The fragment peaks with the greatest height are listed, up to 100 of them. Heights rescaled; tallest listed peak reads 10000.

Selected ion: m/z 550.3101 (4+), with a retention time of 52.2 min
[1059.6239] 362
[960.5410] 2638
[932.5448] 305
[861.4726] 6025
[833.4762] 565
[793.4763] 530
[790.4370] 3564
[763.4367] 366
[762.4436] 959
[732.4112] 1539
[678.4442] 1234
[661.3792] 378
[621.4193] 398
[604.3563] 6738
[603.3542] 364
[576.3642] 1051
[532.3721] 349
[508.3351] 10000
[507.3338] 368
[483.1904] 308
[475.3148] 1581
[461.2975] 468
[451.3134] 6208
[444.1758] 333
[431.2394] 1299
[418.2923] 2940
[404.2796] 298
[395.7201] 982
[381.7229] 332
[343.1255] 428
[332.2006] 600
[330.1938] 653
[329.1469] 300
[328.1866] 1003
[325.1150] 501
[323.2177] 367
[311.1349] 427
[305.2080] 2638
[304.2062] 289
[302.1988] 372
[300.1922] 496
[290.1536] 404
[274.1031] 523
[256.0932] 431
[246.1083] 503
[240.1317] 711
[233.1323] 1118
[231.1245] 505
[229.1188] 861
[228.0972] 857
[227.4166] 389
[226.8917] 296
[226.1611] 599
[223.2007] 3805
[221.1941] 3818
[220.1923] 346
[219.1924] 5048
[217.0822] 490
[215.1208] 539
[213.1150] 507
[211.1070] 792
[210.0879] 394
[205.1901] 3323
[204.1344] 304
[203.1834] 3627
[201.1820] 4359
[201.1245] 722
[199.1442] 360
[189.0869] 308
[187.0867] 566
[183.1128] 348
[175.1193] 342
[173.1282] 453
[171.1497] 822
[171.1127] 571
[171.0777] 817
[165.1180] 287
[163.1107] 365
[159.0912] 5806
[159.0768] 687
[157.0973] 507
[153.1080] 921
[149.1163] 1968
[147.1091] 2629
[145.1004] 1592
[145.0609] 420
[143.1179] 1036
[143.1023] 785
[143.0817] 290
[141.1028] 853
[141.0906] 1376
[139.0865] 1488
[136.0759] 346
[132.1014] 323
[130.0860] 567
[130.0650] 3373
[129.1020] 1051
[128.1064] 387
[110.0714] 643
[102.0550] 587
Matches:
* (itraq8)-LGEWAVVTGSTDGIGK(itraq8) [confident]
Modifications: an iTRAQ 8-plex tag on the N-terminus and an iTRAQ 8-plex tag on K16
Calculated monoisotopic mass: 2197.2204 Da
Error: -4.1 ppm
Share of listed intensity explained: 44%
Bonds covered: 11 of 15
Neutral mass: 2197.211 Da
Order not shown by the fragments: V7-T11
Peak labels:
| m/z | ion |
|---|---|
| 102.0550 | Imm-E |
| 159.0912 | Imm-W |
| 226.1611 | y1++ |
| 228.0972 | internal TGS-H2O |
| 246.1083 | internal TGS |
| 256.0932 | internal TDG-H2O |
| 274.1031 | internal TDG |
| 300.1922 | internal VVT |
| 305.2080 | intact tag |
| 418.2923 | b1 |
| 451.3134 | y1 |
| 475.3148 | b2 |
| 508.3351 | y2 |
| 576.3642 | a3 |
| 604.3563 | b3 |
| 621.4193 | y3 |
| 678.4442 | y4 |
| 762.4436 | a4 |
| 790.4370 | b4 |
| 793.4763 | y5 |
| 833.4762 | a5 |
| 861.4726 | b5 |
| 932.5448 | a6 |
| 960.5410 | b6 |

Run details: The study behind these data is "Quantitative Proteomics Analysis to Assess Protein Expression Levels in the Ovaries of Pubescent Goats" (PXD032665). The sample derives from Capra hircus. Digestion enzyme: trypsin. Spectra from Q Exactive HF.